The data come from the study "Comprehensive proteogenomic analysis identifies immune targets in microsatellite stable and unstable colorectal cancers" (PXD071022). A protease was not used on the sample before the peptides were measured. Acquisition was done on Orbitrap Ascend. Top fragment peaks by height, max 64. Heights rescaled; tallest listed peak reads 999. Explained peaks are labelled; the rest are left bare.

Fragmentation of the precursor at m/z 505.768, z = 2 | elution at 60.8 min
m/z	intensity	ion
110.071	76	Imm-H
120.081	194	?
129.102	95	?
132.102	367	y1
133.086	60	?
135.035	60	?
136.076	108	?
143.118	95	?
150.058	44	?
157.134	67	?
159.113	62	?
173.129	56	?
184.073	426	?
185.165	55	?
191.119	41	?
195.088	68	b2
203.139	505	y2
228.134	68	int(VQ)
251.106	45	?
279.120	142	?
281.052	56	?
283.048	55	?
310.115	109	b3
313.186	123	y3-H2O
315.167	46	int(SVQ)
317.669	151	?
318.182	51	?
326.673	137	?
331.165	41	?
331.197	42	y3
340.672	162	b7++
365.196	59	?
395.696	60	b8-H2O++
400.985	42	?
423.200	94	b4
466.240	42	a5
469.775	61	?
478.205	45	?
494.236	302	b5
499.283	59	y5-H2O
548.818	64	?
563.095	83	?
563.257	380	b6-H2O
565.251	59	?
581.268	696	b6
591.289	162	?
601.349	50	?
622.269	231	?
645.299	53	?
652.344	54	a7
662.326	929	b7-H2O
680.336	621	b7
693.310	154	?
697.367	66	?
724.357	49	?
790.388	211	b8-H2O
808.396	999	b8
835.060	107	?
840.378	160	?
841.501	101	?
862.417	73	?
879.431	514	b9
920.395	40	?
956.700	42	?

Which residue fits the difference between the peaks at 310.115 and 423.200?
The gap comes to 113.085. The residue that fits is leucine or isoleucine (L/I), residue mass 113.084.

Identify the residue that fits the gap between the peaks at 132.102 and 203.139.
Difference 71.037, in line with alanine (A) (residue mass 71.037).

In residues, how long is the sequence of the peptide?
The peptide is 10 residues long.

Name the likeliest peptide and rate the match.
GHDLASVQAL [99%]